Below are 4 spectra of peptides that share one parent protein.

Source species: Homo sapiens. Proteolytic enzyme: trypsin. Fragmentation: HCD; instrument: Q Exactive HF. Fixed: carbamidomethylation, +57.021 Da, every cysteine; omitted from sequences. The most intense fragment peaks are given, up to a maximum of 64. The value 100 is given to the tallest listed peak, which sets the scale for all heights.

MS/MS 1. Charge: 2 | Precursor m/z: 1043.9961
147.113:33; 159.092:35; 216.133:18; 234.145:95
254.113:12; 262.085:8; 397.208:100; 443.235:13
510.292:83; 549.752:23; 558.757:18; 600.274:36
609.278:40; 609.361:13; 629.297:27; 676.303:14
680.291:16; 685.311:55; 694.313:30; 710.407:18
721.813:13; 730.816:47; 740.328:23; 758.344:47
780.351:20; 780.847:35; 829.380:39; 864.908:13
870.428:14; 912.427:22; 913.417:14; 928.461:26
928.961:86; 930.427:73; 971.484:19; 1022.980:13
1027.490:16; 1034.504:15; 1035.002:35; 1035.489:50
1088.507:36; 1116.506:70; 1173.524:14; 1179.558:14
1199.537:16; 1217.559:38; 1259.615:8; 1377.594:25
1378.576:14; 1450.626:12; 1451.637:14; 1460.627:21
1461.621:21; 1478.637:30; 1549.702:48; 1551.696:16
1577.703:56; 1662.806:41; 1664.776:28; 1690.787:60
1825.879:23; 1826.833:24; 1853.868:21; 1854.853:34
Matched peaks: y3 at 397.208, y2 at 234.145, y4 at 510.292, b9 at 930.427, b10 at 1116.506, b15 at 1690.787, b14 at 1577.703, precursor-NH3++ at 1035.489, a14 at 1549.702, b13-H2O++ at 730.816, b7 at 758.344, b11++ at 609.278, b8 at 829.380, b11 at 1217.559, b11-H2O++ at 600.274, a10 at 1088.507, b14-NH3++ at 780.847, immonium W at 159.092, y1 at 147.113, b13 at 1478.637, b6 at 629.297, b12 at 1377.594, b10-H2O++ at 549.752, b7-H2O at 740.328, b13-H2O iso1 at 1461.621, b13-H2O at 1460.627, b14-H2O++ at 780.351, y8 at 971.484, y2-H2O at 216.133, b10++ at 558.757, y6 at 710.407, b11-H2O at 1199.537, b12-H2O++ at 680.291, b4 at 443.235, y5 at 609.361, int TC at 262.085
Assignment: ATNRGEEATWTCTVLYSK (confidence 0.99)

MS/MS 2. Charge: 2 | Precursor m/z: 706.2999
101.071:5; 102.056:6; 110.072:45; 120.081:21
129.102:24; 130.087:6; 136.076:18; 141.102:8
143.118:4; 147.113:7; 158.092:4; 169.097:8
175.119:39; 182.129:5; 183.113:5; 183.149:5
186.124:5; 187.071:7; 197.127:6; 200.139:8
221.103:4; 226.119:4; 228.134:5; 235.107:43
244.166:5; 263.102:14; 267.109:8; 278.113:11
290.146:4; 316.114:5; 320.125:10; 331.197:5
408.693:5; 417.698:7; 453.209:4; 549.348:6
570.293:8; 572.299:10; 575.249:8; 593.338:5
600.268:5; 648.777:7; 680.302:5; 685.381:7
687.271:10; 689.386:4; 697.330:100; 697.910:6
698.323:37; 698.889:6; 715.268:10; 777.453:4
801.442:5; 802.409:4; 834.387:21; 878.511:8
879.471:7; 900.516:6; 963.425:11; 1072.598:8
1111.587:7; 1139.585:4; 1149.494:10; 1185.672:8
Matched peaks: y5 at 697.330, immonium H at 110.072, a2 at 235.107, y1 at 175.119, immonium F at 120.081, y6 at 834.387, immonium Y at 136.076, b2 at 263.102, y7 at 963.425, y9 at 1149.494, a6 at 687.271, b3 at 320.125, b6 at 715.268, y9++ at 575.249, int EH at 267.109, y6++ at 417.698, int GE at 187.071, immonium E at 102.056, int GEE at 316.114, y6-H2O++ at 408.693, y5-NH3 at 680.302, y3 at 453.209, y1-NH3 at 158.092, y2 at 290.146
Assignment: DFGEEHPFYDR (confidence 0.99)

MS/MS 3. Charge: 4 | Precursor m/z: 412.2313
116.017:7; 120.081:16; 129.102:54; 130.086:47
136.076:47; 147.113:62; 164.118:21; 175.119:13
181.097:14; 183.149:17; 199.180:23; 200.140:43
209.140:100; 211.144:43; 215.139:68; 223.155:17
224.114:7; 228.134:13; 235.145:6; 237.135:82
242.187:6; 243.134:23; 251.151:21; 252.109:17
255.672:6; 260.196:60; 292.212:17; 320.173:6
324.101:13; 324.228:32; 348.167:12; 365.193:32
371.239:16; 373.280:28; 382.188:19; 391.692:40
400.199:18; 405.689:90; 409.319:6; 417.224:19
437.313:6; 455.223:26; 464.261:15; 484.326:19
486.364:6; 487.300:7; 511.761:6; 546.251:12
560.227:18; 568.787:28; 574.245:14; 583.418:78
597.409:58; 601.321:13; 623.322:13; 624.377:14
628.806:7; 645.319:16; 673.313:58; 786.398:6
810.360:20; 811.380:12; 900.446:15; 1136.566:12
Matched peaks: a2 at 209.140, b6++ at 405.689, b2 at 237.135, y1 at 147.113, y2 at 260.196, b5 at 673.313, y1-H2O at 129.102, immonium Y at 136.076, y1-NH3 at 130.086, int IN-CO at 200.140, int INH at 365.193, y3 at 373.280, b9++ at 568.787, b7++ at 455.223, int LH at 251.151, b3-H2O at 382.188, b4 at 560.227, b3 at 400.199, int LH-CO at 223.155, int NH at 252.109, a5 at 645.319, int HVIN at 464.261, y5 at 624.377, int YCLH at 574.245, int IN at 228.134, int YC at 324.101, b9 at 1136.566, y8++ at 487.300, b10-NH3++ at 628.806, int NH-CO at 224.114, b8++ at 511.761, y4++ at 255.672, y2-H2O at 242.187
Assignment: HVYCLHVINHILK (confidence 0.99)

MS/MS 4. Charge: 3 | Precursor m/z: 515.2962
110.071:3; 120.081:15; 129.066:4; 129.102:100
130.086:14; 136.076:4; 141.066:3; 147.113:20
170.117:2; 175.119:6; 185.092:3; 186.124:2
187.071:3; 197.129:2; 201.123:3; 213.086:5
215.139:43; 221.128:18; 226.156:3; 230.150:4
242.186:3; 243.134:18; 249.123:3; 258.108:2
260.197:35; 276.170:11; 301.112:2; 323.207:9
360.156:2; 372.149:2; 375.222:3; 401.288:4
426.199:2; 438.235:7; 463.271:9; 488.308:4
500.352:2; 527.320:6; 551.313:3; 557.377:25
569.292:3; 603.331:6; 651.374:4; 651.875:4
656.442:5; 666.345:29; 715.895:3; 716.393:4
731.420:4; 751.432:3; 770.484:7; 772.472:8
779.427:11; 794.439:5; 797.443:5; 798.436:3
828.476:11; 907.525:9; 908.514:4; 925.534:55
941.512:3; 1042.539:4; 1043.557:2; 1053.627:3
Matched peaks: y1-H2O at 129.102, y8 at 925.534, a2 at 215.139, y2 at 260.197, int PPKDID at 666.345, y1 at 147.113, b2 at 243.134, int TF-CO at 221.128, immonium F at 120.081, y1-NH3 at 130.086, int FK at 276.170, y7 at 828.476, y8++ at 463.271, int KPP at 323.207, y8-H2O at 907.525, int PPKD at 438.235, y9++ at 527.320, y5 at 603.331, b6 at 716.393, y11++ iso1 at 651.875, y4 at 488.308, y11++ at 651.374, y8-NH3 at 908.514, y6 at 731.420, int TF at 249.123, y12++ at 715.895, y2-H2O at 242.186, y3 at 375.222, int KP at 226.156, int PKDID at 569.292, y9 at 1053.627, int PPKDI at 551.313
Assignment: LETFKPPKDIDLK (confidence 0.99)

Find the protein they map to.
U3 small nucleolar RNA-associated protein 25 homolog (UTP25, Q68CQ4).

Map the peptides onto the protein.
DFGEEHPFYDR (26-36), LETFKPPKDIDLK (233-245), HVYCLHVINHILK (308-320), ATNRGEEATWTCTVLYSK (706-723).

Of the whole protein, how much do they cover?
covered=55; length=756 residues; coverage=7%